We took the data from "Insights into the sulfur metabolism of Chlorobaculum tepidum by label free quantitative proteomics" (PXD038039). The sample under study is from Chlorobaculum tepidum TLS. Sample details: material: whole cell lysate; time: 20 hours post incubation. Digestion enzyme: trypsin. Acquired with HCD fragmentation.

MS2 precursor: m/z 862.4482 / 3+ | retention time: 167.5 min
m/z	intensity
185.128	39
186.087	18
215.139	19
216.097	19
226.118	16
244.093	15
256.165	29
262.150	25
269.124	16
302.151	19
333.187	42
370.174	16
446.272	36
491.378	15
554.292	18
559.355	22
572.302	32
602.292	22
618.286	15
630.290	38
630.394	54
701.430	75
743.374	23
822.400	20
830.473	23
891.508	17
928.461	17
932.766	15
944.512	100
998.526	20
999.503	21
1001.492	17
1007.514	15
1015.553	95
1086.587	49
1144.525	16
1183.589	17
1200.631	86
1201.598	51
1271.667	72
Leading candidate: ALASQTPGFAGAEIANAANEAALLASR
Conf.: firm, 99%
Other possibilities: none close
Mods: none | Molecular formula: C111H181N33O38 | Calculated mass: 2584.3245 Da | Taxon: Chlorobaculum tepidum
What each peak is:
262.150,y2
333.187,y3
446.272,y4
559.355,y5
630.394,y6
701.430,y7
830.473,y8
944.512,y9
1015.553,y10
1086.587,y11
1200.631,y12
1271.667,y13
1007.514,y21²⁺
185.128,b2
256.165,b3
572.302,b6
998.526,y10-NH3
554.292,b6-H2O
186.087,internal AN
216.097,internal SQ
244.093,internal NE
302.151,internal PGF